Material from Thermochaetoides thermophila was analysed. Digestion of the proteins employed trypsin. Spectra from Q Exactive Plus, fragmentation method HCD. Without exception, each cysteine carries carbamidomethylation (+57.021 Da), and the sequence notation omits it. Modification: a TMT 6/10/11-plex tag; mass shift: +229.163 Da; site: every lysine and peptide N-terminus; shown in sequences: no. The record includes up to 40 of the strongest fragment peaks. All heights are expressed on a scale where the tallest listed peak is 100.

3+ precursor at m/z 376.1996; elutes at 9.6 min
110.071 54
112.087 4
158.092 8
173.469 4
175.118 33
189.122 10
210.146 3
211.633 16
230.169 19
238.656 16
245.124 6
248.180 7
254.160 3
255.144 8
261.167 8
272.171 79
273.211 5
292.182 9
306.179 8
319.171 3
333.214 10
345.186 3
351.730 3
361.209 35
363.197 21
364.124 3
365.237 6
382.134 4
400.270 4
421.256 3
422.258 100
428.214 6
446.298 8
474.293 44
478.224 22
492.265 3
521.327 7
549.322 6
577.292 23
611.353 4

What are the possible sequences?
MLHEDPR (98%)

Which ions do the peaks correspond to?
110.071 H immonium | 112.087 R-NH3 immonium | 158.092 y1-NH3 | 175.118 y1 | 230.169 cleaved tag | 254.160 y2-H2O | 255.144 y2-NH3 | 272.171 y2 | 306.179 b3(2+) | 333.214 a1 | 361.209 b1 | 364.124 internal HED-H2O | 382.134 internal HED | 428.214 b5(2+) | 446.298 a2 | 474.293 b2 | 611.353 b3

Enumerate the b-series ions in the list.
b1, b2, b3 and b5.

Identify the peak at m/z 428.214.
m/z 428.214 is assigned as b5(2+), that is, the first 5 residues (MLHED), charge 2+.

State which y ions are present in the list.
y1 and y2.

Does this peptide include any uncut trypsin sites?
None were missed.